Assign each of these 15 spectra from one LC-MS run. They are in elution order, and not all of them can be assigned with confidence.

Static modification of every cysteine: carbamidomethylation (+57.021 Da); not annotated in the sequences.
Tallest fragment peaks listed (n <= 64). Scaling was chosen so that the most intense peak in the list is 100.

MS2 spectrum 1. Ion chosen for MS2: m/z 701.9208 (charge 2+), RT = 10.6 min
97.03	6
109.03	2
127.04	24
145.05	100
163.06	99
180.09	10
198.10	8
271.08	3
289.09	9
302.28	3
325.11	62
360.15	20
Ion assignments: no ion series assigned
Leading candidate: unassigned

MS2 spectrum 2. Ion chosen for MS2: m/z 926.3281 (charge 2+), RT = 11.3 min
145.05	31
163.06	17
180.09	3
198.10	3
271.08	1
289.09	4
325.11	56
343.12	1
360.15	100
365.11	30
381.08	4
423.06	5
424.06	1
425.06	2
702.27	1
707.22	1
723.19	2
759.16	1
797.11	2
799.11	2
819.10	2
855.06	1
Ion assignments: no ion series assigned
Leading candidate: no peptide assigned

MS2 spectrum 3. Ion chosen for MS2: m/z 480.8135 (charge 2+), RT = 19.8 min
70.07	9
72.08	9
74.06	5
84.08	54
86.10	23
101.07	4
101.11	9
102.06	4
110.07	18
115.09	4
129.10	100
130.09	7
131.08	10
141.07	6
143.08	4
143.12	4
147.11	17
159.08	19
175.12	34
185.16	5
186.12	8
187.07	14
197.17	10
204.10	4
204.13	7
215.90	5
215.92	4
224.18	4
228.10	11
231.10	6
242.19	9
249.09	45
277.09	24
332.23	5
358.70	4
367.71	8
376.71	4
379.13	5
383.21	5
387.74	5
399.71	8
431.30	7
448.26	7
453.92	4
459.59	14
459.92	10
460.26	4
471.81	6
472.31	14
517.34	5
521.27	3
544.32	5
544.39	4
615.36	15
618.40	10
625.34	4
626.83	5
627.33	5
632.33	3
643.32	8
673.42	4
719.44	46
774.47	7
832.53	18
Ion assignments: y1 (175.12), y4 (517.34), y5 (618.40), y6 (719.44), y7 (832.53), b2 (242.19), b2-H2O (224.18), a1 (101.11), parent-H2O++ (471.81), parent-NH3++ (472.31), T immonium (74.06), K-NH3 immonium (84.08), L/I immonium (86.10)
Leading candidate: KLTTTLKR
ID confidence: probable
Formula: C42H81N13O12
Monoisotopic mass: 959.6128 Da
Mass error: -0.3 ppm

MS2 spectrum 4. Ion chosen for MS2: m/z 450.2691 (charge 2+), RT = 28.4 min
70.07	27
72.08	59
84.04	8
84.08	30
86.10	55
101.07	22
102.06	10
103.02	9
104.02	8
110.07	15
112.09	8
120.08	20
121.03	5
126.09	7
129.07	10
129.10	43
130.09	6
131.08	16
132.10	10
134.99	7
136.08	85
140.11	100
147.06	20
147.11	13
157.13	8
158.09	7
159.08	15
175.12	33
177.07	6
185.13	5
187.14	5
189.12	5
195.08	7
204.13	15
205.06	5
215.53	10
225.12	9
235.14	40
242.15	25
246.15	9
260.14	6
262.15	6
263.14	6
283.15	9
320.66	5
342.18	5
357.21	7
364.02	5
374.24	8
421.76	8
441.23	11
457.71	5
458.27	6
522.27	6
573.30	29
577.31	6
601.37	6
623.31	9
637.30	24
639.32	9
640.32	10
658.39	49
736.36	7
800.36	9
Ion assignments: no ion series assigned
Leading candidate: unknown

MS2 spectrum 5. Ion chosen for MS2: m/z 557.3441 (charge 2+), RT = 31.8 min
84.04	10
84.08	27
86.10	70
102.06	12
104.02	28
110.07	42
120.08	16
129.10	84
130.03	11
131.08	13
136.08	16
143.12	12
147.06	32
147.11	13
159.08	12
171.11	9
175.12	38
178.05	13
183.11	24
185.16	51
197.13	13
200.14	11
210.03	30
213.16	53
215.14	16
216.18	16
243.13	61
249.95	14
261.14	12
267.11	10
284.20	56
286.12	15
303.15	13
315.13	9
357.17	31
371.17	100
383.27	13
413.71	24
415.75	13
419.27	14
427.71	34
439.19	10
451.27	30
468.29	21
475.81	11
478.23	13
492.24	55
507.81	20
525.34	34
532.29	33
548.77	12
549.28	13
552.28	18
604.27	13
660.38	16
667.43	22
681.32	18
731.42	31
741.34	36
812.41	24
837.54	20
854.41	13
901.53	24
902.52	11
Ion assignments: y1 (175.12), y4 (532.29), y5 (660.38), y6 (731.42), y7++ (415.75), y8 (901.53), y8++ (451.27), y9++ (507.81), b2 (213.16), b3 (284.20), b4 (383.27), y4-CH4SO (468.29), y6-CH4SO (667.43), y8-CH4SO (837.54), y8-CH4SO++ (419.27), y9-CH4SO++ (475.81), a2 (185.16), parent-CH4SO++ (525.34), K-NH3 immonium (84.08), L/I immonium (86.10)
Leading candidate: VLAVAKPIM[Oxidation]R
ID confidence: probable
Formula: C50H92N14O12S
Monoisotopic mass: 1112.6740 Da
Mass error: -0.3 ppm

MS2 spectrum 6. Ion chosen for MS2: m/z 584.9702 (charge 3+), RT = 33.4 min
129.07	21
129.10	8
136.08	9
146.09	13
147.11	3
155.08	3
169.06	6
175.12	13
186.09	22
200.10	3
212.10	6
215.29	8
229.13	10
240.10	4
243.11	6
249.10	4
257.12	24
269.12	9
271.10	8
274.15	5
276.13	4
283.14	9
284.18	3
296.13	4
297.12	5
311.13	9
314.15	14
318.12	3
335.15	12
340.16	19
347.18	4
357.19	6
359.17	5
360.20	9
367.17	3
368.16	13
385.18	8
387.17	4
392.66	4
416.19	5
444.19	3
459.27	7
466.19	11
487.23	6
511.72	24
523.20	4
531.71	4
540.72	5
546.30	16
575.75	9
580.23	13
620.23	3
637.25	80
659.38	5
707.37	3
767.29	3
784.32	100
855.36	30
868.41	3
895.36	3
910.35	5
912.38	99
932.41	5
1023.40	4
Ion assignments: y1 (175.12), y3 (360.20), y4 (459.27), y5 (546.30), y6 (659.38)
Leading candidate: LQHAVSAEGSNLSVGQR
ID confidence: likely
Another precursor seems to contribute: AGQGAFGNMCR [z=2] - b2 (129.07), b3 (257.12), b4 (314.15), y2 (335.15), b5 (385.18), y3 (466.19), y4 (580.23), y5 (637.25), y6 (784.32), y7 (855.36), y8 (912.38)

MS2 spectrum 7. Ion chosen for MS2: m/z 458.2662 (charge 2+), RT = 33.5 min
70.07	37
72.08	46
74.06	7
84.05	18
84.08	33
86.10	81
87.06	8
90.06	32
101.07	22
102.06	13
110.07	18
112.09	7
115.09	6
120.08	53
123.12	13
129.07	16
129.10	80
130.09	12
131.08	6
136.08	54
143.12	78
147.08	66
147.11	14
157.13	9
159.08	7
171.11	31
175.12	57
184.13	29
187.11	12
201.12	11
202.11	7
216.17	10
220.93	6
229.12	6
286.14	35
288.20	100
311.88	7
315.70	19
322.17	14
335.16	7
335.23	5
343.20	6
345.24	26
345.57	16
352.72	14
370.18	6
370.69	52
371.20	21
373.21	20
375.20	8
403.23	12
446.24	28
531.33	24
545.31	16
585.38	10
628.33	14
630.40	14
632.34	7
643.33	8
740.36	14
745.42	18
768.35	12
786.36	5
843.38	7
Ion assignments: y1 (175.12), y2 (288.20), y3 (403.23), y4 (531.33), y5 (630.40), y5++ (315.70), y6 (745.42), y6++ (373.21), b2 (171.11), b3 (286.14), b6 (628.33), a2 (143.12), int(DVK) (343.20), V immonium (72.08), K-NH3 immonium (84.08), L/I immonium (86.10), R-NH3 immonium (112.09)
Leading candidate: GLDVKDIR
ID confidence: probable
Formula: C39H70N12O13
Monoisotopic mass: 914.5185 Da
Mass error: -0.7 ppm
Another precursor seems to contribute: KSTPFAAQVAAER [z=3] - y3 (375.20), y4 (446.24), y5 (545.31), b6 (632.34)

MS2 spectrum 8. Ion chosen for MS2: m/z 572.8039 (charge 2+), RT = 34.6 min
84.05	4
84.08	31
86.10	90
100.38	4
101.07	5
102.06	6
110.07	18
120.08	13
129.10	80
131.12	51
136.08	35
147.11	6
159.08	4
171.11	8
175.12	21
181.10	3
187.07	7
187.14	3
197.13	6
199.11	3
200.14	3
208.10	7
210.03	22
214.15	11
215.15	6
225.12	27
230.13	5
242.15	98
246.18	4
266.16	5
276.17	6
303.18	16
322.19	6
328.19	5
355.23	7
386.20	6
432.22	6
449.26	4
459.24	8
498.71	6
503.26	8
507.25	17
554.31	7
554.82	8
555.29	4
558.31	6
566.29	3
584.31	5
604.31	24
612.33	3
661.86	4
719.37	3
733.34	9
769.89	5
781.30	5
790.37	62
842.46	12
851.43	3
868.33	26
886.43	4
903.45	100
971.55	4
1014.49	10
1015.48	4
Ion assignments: y1 (175.12), y2 (303.18), y3 (432.22), y4 (503.26), y5 (604.31), y6 (733.34), y7 (790.37), y8 (903.45), b2 (242.15), b3 (355.23), y8-NH3 (886.43), y9-NH3 (1014.49), y9-H2O++ (507.25), b2-NH3 (225.12), a2 (214.15), int(GE-CO) (159.08), int(LG) (171.11), int(GE) (187.07), E-H2O immonium (84.05), L/I immonium (86.10), Q immonium (101.07), E immonium (102.06)
Leading candidate: LQLGETAEQR
ID confidence: confident
Formula: C47H81N15O18
Monoisotopic mass: 1143.5884 Da
Mass error: +4.2 ppm
Another precursor seems to contribute: KAGEPTYTDVDHKGGGIVHFR [z=4] - b2 (200.14), y2 (322.19), b4 (386.20), y3 (459.24), y4 (558.31), y8 (842.46)

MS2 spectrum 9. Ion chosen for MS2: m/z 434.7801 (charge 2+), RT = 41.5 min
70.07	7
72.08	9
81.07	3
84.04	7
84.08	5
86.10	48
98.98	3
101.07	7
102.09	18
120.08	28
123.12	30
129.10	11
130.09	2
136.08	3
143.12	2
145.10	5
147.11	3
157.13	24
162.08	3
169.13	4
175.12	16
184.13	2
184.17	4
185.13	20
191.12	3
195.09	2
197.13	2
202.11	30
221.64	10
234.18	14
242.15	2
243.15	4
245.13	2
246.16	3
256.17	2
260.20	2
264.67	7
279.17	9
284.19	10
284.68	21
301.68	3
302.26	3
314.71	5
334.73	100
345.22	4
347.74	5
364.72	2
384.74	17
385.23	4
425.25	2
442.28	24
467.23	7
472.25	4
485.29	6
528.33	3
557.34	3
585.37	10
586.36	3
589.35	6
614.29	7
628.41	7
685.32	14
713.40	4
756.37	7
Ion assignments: no ion series assigned
Leading candidate: none found

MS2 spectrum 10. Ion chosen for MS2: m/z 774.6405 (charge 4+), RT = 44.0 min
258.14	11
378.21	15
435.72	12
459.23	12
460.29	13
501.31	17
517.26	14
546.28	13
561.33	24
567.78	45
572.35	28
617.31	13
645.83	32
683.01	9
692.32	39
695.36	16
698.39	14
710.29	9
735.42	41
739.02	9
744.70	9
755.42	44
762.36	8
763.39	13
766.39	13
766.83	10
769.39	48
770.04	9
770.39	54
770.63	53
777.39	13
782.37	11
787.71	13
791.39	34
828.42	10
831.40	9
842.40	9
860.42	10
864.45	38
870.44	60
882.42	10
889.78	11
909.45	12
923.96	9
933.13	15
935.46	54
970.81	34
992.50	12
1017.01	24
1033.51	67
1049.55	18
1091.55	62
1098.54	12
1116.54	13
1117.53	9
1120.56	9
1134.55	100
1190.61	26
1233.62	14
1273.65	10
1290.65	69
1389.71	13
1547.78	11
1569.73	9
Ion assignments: no ion series assigned
Leading candidate: unidentified
Some peaks fit a peptide that may have been co-isolated: KYSQGNVSAVGVTYDGHTALTR [z=3] - y4 (460.29), y5 (561.33), y6 (698.39), y7 (755.42), b7 (777.39), y8 (870.44), b9 (935.46), y9 (1033.51), b11 (1091.55), y10 (1134.55), b12 (1190.61), y11 (1233.62), y12 (1290.65), y13 (1389.71), y15 (1547.78)

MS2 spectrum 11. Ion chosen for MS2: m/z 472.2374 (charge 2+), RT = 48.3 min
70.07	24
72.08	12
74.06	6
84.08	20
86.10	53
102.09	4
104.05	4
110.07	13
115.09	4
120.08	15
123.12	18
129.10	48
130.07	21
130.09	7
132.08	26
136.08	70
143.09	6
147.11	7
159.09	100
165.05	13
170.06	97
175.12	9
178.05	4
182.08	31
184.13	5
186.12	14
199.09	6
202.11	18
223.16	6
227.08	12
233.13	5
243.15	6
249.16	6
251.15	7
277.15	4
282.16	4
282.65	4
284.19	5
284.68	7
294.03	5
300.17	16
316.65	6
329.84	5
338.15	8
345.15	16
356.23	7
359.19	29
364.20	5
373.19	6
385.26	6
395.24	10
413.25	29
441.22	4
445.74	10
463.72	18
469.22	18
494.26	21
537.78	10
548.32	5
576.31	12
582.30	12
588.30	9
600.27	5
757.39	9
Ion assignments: y1 (182.08), y2 (345.15), y7 (757.39), b6++ (300.17), b5-NH3 (469.22), b6-NH3 (582.30), b7-NH3++ (373.19), parent-NH3++ (463.72), int(GGK) (243.15), int(GGKI) (356.23), K-NH3 immonium (84.08), L/I immonium (86.10), Y immonium (136.08), W immonium (159.09)
Leading candidate: WGGGKIYY
ID confidence: unlikely

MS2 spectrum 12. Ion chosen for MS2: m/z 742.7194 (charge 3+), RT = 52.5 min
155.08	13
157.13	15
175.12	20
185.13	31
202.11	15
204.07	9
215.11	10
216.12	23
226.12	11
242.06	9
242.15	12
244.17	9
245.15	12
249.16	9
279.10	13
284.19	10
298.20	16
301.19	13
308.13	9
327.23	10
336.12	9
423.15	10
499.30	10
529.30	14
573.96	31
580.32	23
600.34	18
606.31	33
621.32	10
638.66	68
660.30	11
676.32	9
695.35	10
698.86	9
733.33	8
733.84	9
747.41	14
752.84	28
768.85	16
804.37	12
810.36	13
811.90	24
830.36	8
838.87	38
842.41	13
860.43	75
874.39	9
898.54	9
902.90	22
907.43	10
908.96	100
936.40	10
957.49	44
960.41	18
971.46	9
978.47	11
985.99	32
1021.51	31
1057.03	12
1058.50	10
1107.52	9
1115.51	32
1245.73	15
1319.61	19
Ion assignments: y1 (175.12), y14++ (698.86), y16++ (811.90), y17++ (860.43), y18++ (908.96), y19++ (957.49), y20++ (985.99), y21++ (1021.51), y22++ (1057.03), b2 (185.13), a2 (157.13), int(AGP) (226.12)
Leading candidate: IAAGPPPPETGGGGLGPPGRWER
ID confidence: probable
Formula: C99H152N30O29
Monoisotopic mass: 2225.1341 Da
Mass error: +1.0 ppm

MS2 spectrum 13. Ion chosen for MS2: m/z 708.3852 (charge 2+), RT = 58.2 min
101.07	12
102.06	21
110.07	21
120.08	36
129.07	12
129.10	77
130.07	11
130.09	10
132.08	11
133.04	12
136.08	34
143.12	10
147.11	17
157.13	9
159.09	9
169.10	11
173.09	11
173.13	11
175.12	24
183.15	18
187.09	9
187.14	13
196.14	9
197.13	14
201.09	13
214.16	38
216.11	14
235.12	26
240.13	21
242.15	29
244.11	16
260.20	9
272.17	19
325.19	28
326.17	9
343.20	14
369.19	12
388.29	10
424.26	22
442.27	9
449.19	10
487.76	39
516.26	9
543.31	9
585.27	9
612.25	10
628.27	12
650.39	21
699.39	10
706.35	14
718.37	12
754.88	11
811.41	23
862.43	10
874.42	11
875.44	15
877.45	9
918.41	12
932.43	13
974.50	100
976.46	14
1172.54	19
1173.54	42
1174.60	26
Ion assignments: y1 (175.12), y8 (877.45), y9 (974.50), y9++ (487.76), b2 (242.15), b3 (343.20), b4 (442.27), b3-H2O (325.19), b3-NH3 (326.17), b4-H2O (424.26), a1 (101.07), a2 (214.16), parent-H2O++ (699.39), Y immonium (136.08)
Leading candidate: QITVPPQLGYGSR
ID confidence: likely

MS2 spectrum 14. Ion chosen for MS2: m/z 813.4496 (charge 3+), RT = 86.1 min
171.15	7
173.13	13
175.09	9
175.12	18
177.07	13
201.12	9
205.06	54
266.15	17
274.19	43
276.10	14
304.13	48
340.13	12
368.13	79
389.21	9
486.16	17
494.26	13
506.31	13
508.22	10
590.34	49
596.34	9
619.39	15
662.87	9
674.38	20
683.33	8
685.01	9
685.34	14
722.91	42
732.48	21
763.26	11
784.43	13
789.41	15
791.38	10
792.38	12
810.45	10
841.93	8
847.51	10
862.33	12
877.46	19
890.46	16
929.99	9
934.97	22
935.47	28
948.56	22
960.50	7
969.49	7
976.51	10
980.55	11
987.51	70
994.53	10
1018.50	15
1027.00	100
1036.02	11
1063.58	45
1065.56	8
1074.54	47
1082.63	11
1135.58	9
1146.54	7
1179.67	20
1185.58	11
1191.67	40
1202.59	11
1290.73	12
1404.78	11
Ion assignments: y10 (1082.63), y11 (1179.67), y11++ (590.34), y13++ (674.38), y14++ (722.91), b7 (683.33), b10 (994.53), b10-H2O (976.51), b11-NH3 (1074.54)
Leading candidate: AALNPSEPLTPPAPPANLEGLLQK
ID confidence: possible

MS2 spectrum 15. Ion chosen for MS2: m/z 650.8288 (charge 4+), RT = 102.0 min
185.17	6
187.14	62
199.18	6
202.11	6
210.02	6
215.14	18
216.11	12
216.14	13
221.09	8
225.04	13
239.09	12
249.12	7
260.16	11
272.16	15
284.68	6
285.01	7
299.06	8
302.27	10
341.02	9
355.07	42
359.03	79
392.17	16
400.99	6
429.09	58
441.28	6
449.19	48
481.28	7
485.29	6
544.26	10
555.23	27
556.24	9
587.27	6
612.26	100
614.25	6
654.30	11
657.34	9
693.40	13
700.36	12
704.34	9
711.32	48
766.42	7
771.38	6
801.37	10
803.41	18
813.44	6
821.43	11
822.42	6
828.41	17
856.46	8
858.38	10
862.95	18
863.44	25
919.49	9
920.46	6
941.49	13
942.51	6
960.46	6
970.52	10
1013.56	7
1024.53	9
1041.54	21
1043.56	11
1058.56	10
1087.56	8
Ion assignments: no ion series assigned
Leading candidate: not identified

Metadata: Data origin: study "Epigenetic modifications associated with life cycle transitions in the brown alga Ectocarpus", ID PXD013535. Sample species: Ectocarpus siliculosus. Sample details: strain: Ec32; material: histones from isolated nuclei; extract: acid-extracted histones, SDS-PAGE gel band, protease digest. Proteolytic enzyme: trypsin. Instrument = Q Exactive HF-X; fragmentation = HCD.